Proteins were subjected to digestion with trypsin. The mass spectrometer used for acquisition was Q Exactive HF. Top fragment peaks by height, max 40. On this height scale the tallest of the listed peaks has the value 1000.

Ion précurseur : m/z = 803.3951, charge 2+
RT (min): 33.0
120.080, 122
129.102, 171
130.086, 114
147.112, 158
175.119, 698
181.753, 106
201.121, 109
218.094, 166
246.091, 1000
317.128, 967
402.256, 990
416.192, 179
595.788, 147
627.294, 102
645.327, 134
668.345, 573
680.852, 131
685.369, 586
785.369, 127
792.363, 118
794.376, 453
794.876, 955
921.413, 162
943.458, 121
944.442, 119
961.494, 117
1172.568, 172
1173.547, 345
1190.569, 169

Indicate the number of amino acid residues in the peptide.
14 amino acid residues.

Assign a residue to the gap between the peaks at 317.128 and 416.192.
Between the peaks lies a gap of 99.064, matching valine (V), for which the residue mass is 99.068.

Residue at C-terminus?
Residue: arginine (R).

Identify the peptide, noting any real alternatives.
{"NMAVTQFEPADARR": "99%"}

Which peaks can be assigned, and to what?
246.091 [b(2)+], 402.256 [y(3)+], 317.128 [b(3)+], 794.876 [precursor-NH3++], 175.119 [y(1)+], 685.369 [y(6)+], 668.345 [y(6)-NH3+], 794.376 [precursor-H2O++], 1173.547 [y(10)-NH3+], 416.192 [b(4)+], 1172.568 [y(10)-H2O+], 1190.569 [y(10)+], 218.094 [a(2)+], 921.413 [b(8)+], 595.788 [y(10)++], 645.327 [y(11)++], 680.852 [y(12)++], 120.080 [Imm-F], 943.458 [y(8)-H2O+], 944.442 [y(8)-NH3+], 792.363 [b(7)+], 961.494 [y(8)+], 201.121 [int. VT], 627.294 [b(6)-H2O+]

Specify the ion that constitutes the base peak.
That's b(2)+ at m/z 246.091, in other words the first 2 residues (NM), charge 1+.

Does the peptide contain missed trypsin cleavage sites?
It contains 1, located after R13.

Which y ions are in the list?
y1, y3, y6, y8, y10, y11 and y12.

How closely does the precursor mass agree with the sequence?
Theoretical m/z 803.3937; mass error +1.7 ppm.